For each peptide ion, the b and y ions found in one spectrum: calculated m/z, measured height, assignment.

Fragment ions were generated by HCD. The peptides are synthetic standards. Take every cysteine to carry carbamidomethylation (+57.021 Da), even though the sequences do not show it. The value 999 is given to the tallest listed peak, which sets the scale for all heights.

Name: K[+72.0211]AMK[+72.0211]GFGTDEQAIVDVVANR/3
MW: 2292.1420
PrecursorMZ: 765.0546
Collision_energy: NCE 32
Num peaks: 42
175.119 161 y1
202.104 4 b3^2
272.160 256 b2
279.672 10 y5^2
289.162 109 y2
330.673 10 b5^2
360.199 287 y3
386.719 2 y7^2
403.201 210 b3
404.207 64 b6^2
432.718 19 b7^2
443.261 6 y8^2
459.267 314 y4
478.780 1 y9^2
483.242 29 b8^2
540.755 40 b9^2
558.336 360 y5
603.317 316 b4
605.276 111 b10^2
607.330 2 y11^2
660.339 91 b5
669.306 30 b11^2
673.363 676 y6
704.824 199 b12^2
761.366 41 b13^2
772.431 999 y7
807.407 223 b6
817.413 1 y15^2
864.428 46 b7
885.515 393 y8
956.552 310 y9
965.476 55 b8
967.482 17 b17^2
1080.503 89 b9
1084.611 50 y10
1209.546 66 b10
1213.654 8 y11
1328.680 10 y12
1337.604 33 b11
1408.641 103 b12
1486.750 3 y14
1521.725 3 b13

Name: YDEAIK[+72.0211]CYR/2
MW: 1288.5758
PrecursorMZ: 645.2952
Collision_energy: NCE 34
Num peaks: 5
175.119 999 y1
279.098 161 b2
338.182 125 y2
349.668 53 y4^2
408.140 115 b3

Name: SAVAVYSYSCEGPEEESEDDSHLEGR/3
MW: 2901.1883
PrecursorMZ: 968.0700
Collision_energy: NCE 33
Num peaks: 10
159.076 170 b2
175.119 652 y1
232.140 495 y2
258.145 999 b3
329.182 781 b4
698.358 450 y6
843.348 348 y15^2
987.885 257 y17^2
1144.487 330 y10
1237.980 249 y21^2

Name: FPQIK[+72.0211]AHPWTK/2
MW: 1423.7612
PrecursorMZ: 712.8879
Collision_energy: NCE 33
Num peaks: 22
147.113 194 y1
245.128 219 b2
248.160 327 y2
373.187 267 b3
434.240 183 y3
447.745 76 b7^2
470.256 36 y7^2
486.271 115 b4
526.798 28 y8^2
531.293 999 y4
590.827 57 y9^2
639.354 889 y10^2
668.352 151 y5
686.387 92 b5
739.389 252 y6
757.424 96 b6
894.483 251 b7
939.505 478 y7
1052.589 602 y8
1177.615 58 b9
1180.647 247 y9
1277.700 72 y10